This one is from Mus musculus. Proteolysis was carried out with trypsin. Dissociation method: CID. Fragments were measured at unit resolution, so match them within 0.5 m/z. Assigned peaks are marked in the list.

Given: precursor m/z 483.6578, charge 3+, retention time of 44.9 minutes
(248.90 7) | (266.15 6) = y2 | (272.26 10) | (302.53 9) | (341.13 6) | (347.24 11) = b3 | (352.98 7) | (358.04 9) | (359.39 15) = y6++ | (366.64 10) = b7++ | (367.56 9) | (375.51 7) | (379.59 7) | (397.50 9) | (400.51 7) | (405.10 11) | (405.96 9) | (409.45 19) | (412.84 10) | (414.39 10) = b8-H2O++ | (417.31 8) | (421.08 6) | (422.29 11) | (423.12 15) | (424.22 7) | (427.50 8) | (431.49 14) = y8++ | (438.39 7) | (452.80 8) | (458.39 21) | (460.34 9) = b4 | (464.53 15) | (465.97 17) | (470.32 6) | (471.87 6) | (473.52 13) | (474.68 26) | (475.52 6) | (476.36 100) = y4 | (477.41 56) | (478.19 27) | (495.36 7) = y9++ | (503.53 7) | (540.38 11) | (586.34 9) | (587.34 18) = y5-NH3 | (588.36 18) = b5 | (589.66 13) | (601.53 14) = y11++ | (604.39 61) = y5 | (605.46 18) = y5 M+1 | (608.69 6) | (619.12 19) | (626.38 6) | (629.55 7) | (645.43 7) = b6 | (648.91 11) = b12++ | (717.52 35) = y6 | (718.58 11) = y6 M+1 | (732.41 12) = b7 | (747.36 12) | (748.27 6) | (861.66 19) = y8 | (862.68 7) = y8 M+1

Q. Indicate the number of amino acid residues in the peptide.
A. 13 residues long.

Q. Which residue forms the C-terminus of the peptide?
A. Lysine (K)

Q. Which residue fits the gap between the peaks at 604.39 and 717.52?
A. The step is 113.13; leucine or isoleucine (L/I) has residue mass 113.08 and matches it.

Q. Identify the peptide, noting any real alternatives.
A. IK[Label:13C(6)]VIQGSLQPIIK[Label:13C(6)]
Estimated probability: 99%
Other contenders: n/a

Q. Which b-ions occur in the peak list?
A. b3, b4, b5, b6, b7 and b12.

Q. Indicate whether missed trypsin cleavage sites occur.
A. No.